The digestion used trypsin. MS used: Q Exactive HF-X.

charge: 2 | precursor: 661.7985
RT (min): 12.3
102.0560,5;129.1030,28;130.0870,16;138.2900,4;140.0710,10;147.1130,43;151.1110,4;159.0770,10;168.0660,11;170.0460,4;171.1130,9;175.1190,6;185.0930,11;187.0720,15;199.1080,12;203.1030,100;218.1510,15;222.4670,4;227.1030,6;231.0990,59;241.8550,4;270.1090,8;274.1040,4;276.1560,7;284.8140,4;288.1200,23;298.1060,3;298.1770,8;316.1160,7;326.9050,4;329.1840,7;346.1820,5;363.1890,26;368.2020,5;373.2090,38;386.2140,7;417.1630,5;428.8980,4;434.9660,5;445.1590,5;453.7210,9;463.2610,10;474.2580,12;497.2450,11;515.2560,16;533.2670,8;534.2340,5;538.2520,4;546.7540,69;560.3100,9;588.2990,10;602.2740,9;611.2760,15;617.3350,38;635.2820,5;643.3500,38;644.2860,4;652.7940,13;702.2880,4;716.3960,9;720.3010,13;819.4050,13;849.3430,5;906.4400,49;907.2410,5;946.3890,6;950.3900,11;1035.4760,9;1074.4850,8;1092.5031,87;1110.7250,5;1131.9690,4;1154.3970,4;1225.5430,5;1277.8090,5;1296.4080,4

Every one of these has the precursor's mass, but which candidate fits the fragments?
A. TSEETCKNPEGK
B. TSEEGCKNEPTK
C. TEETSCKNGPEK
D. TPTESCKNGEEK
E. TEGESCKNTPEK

Option E, TEGESCKNTPEK. Counting the matched b and y ions gives 2 for A, 7 for B, 8 for C, 4 for D and 18 for E.

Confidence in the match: 99%
Fragment assignments: 147.1130 y1, 276.1560 y2, 373.2090 y3, 474.2580 y4, 588.2990 y5, 716.3960 y6, 819.4050 y7, 906.4400 y8, 453.7210 y8^2, 1035.4760 y9, 1092.5031 y10, 546.7540 y10^2, 611.2760 y11^2, 231.0990 b2, 288.1200 b3, 417.1630 b4, 849.3430 b8, 950.3900 b9, 129.1030 y1-H2O, 130.0870 y1-NH3, 1074.4850 y10-H2O, 602.2740 y11-H2O^2, 270.1090 b3-H2O, 203.1030 a2, 652.7940 prec-H2O^2, 159.0770 internal EG-CO, 171.1130 internal TP-CO, 187.0720 internal EG, 199.1080 internal TP, 227.1030 internal PE, 274.1040 internal GES, 298.1060 internal EGE-H2O, 316.1160 internal EGE, 102.0560 imm. E